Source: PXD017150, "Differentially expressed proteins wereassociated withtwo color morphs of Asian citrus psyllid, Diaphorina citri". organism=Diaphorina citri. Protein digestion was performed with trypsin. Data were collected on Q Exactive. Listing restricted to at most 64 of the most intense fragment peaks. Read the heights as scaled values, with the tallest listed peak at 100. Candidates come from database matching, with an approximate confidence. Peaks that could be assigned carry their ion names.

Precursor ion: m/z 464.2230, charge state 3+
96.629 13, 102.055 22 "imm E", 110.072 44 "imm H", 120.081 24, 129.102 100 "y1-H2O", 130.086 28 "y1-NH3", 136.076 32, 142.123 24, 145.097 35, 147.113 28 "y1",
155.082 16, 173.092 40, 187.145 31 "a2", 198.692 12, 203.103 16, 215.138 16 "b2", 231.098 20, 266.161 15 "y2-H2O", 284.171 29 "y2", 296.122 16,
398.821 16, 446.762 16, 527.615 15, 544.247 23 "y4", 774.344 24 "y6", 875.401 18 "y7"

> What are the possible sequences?
ITATETTEMEHK (0.99)

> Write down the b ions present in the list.
b2.